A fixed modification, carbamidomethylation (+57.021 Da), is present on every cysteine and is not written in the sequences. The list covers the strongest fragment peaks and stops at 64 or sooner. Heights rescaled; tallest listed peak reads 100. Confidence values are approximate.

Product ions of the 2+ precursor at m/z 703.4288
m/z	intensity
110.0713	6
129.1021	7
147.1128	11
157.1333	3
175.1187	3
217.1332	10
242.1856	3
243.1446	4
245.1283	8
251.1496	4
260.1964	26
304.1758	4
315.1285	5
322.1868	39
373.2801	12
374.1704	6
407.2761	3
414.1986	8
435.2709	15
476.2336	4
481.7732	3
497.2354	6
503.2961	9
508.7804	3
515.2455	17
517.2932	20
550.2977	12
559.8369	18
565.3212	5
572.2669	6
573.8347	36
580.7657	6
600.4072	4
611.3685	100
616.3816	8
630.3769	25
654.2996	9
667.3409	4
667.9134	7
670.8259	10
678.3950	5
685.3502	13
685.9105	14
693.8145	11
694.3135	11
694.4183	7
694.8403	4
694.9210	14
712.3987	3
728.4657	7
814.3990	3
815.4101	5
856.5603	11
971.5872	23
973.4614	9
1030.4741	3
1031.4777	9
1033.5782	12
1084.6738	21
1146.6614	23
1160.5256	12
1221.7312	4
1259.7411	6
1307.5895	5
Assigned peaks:
y1 147.1128
y2 260.1964
y3 373.2801
y5 600.4072
y6 728.4657
y7 856.5603
y8 971.5872
y9 1084.6738
y10 1221.7312
y10++ 611.3685
y11++ 667.9134
b3 322.1868
b4 435.2709
b5 550.2977
b6 678.3950
b9 1033.5782
b9++ 517.2932
b10 1146.6614
b10++ 573.8347
b11 1259.7411
b11++ 630.3769
y1-H2O 129.1021
y2-H2O 242.1856
b3-H2O 304.1758
b9-NH3++ 508.7804
b10-NH3++ 565.3212
a2 157.1333
a4 407.2761
p-H2O++ 694.4183
p-NH3++ 694.9210
internal IH 251.1496
H immonium 110.0713
Leading candidate: AIHLDKQNIILK
Assignment confidence: near certain, 99%
Mass error: -1.6 ppm | Share of listed intensity explained: 66% | Order taken from the database: N8-I9

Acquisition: Fragmentation technique: HCD. Source: synthetic peptides.